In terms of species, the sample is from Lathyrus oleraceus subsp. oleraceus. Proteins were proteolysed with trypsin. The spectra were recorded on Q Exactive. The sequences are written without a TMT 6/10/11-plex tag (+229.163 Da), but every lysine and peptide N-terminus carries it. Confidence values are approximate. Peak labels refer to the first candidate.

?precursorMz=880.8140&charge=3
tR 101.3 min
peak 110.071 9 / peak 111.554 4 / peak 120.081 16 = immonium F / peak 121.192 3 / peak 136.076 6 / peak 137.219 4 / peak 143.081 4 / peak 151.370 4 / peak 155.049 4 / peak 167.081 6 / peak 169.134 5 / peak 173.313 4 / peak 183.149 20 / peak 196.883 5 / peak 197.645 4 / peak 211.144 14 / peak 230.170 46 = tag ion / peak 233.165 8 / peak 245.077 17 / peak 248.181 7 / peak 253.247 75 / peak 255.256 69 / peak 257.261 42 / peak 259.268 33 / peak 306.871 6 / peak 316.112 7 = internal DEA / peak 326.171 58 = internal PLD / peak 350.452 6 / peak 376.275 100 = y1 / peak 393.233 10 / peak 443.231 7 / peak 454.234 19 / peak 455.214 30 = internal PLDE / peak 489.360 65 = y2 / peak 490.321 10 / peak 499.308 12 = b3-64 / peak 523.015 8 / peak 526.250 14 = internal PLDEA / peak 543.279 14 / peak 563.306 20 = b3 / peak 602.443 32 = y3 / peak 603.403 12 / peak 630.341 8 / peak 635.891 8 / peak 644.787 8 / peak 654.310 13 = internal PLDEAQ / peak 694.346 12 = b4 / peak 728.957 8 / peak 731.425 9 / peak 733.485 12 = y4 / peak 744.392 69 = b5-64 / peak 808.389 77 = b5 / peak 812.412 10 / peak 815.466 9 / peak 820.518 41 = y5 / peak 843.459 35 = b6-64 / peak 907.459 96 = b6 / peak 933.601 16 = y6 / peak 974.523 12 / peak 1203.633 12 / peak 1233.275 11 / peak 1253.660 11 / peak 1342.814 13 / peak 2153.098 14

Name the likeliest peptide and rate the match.
1) M[Oxidation]SVMNVPLDEAQFISMLLK (almost certain)